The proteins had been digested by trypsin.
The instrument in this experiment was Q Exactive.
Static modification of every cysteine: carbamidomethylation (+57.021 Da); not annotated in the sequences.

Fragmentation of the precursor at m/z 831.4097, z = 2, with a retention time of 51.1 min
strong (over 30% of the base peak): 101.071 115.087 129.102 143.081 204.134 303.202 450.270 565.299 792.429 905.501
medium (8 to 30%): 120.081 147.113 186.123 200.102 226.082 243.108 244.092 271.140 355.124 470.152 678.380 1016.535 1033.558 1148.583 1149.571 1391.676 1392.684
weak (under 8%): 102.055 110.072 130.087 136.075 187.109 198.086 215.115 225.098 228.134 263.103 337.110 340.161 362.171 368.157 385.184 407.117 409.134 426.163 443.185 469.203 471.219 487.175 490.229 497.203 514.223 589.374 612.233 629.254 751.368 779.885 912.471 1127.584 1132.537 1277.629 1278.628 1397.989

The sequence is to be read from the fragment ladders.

Precursor (2+) at m/z 831.4097: neutral mass 1660.805 Da.

y series, read from the C-terminus, beginning at water plus a proton (19.018):
y1 147.113: +128.095 = K
y2 204.134: +57.021 = G
y3 303.202: +99.068 = V
y4 450.270: +147.068 = F
y5 565.299: +115.029 = D
y6 678.380: +113.081 = L/I
y7 792.429: +114.049 = N
y8 905.501: +113.072 = L/I
y9 1033.558: +128.057 = Q
y10 1148.583: +115.025 = D
y11 1277.629: +129.046 = E
y12 1391.676: +114.047 = N
End of the y ladder to MH+: 270.14 = perhaps N + R (order unknown)

Beginning at a proton (1.007), read the b ions from the N-terminus:
b2 143.081: +142.074 = a mass that would fit A + A
b3 271.140: +128.059 = Q
b4 385.184: +114.044 = N
b5 514.223: +129.039 = E
b6 629.254: +115.031 = D

Result: (142.074 Da)QNEDQLNLDFVGK, incomplete where a mass is shown. L = Leu or Ile.

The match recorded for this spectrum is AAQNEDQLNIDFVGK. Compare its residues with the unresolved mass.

142.074: AA, 142.074 by calculation
Its calculated mass is 1660.806 Da, and the precursor gives 1660.805.

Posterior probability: 99%
Fragment assignments: 204.134 [y2]; 101.071 [imm. Q]; 565.299 [y5]; 129.102 [y1-H2O]; 450.270 [y4]; 303.202 [y3]; 792.429 [y7]; 115.087 [a2]; 905.501 [y8]; 143.081 [b2]; 120.081 [imm. F]; 1148.583 [y10]; 147.113 [y1]; 1033.558 [y9]; 678.380 [y6]; 244.092 [NE internal]; 1016.535 [y9-NH3]; 271.140 [b3]; 186.123 [y2-H2O]; 226.082 [NE-H2O internal]; 243.108 [QN internal]; 1392.684 [y12 iso1]; 200.102 [AQ internal]; 1391.676 [y12]; 487.175 [QNED internal]; 514.223 [b5]; 385.184 [b4]; 1278.628 [y11 iso1]; 228.134 [LN internal]; 130.087 [y1-NH3]; 471.219 [DQLN internal]; 490.229 [NIDF internal]; 102.055 [imm. E]; 263.103 [DF internal]; 497.203 [b5-NH3]; 612.233 [b6-NH3]; 629.254 [b6]; 187.109 [y2-NH3]; 751.368 [y13-H2O++]; 443.185 [AQNE internal]; 1277.629 [y11]; 368.157 [b4-NH3]; 215.115 [QN-CO internal]; 362.171 [DFV internal]